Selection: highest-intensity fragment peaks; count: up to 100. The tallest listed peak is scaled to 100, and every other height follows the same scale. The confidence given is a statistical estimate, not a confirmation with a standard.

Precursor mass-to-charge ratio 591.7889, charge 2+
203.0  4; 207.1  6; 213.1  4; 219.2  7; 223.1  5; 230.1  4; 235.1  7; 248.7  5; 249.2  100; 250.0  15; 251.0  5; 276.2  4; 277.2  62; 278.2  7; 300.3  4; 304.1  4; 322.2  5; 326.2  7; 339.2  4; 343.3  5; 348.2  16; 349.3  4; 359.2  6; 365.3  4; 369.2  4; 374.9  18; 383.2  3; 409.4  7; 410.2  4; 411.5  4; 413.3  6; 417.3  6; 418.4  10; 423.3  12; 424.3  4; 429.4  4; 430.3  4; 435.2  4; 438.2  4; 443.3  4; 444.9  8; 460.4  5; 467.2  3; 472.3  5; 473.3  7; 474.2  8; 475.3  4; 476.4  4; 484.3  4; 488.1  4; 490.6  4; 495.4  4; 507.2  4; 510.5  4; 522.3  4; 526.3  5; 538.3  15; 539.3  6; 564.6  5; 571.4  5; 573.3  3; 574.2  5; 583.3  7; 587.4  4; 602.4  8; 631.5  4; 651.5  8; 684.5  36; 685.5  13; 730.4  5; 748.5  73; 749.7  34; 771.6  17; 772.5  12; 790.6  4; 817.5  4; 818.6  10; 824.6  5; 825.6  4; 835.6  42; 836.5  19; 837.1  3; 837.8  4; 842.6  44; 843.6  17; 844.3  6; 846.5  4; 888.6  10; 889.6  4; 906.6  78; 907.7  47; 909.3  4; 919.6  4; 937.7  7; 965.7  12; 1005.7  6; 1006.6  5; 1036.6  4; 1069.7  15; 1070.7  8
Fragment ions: 276.2 [y2] | 423.3 [y3] | 538.3 [y4] | 651.5 [y5] | 748.5 [y6] | 374.9 [y6²⁺] | 835.6 [y7] | 906.6 [y8] | 1069.7 [y9] | 277.2 [b2] | 348.2 [b3] | 435.2 [b4] | 1036.6 [b9] | 818.6 [y7-NH3] | 888.6 [y8-H2O] | 444.9 [y8-H2O²⁺] | 417.3 [b4-H2O] | 249.2 [a2] | 418.4 [y7²⁺ or b4-NH3] | 424.3 [y3 iso1] | 539.3 [y4 iso1] | 749.7 [y6 iso1] | 836.5 [y7 iso1] | 907.7 [y8 iso1] | 1070.7 [y9 iso1]
Peptide: LYASPLDM(ox)EK, high
Modified residues: oxidation on M8 | Cleavages seen: 9 of 9 | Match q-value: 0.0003 | Neutral mass: 1181.563 Da | Order not fixed by the main ion series: none

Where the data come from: This one is from Arabidopsis thaliana. Experimental condition: genotype: DCS4 overexpression (Flag tag); treatment: immunoprecipitation bait DCS4 (Flag tag). The peptides come from proteins digested with trypsin. Measured on Orbitrap Fusion (HCD). Expect fragment mass errors of up to 0.5 m/z.